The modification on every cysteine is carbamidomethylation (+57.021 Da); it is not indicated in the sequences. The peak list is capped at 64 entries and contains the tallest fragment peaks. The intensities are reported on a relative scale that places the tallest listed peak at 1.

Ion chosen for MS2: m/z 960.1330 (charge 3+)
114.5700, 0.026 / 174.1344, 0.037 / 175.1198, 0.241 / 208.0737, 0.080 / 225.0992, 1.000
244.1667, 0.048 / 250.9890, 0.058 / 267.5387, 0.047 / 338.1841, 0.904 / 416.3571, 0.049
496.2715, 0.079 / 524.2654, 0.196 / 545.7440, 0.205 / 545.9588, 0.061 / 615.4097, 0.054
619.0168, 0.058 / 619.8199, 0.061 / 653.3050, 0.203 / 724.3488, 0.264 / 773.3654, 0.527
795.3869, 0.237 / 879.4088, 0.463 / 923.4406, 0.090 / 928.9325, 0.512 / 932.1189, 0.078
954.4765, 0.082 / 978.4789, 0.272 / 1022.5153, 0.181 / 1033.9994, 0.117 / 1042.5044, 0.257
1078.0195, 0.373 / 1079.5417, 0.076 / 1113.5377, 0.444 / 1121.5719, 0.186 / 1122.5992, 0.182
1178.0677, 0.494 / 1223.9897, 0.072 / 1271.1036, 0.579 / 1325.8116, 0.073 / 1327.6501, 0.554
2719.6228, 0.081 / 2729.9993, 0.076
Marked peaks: 175.1198 (y1) | 545.7440 (y9²⁺) | 773.3654 (y14²⁺) | 879.4088 (y16²⁺) | 928.9325 (y17²⁺) | 978.4789 (y18²⁺) | 1042.5044 (y19²⁺) | 1078.0195 (y20²⁺) | 1113.5377 (y21²⁺) | 1178.0677 (y22²⁺) | 1271.1036 (y23²⁺) | 1327.6501 (y24²⁺) | 225.0992 (b2) | 338.1841 (b3) | 524.2654 (b4) | 653.3050 (b5) | 724.3488 (b6) | 795.3869 (b7) | 923.4406 (b8) | 1022.5153 (b9) | 1121.5719 (b10) | 1033.9994 (y19-NH3²⁺) | 496.2715 (a4)
Best hit: SHLWEAAQVVPDGLGLDEAREEEGDR
How sure: 90%
Modified residues: none; Theoretical neutral mass: 2877.3529 Da; Protein's organism: Homo sapiens; Neutral mass: 2877.377 Da

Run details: The sample comes from Homo sapiens. The proteins underwent trypsin digestion. Acquired with HCD fragmentation.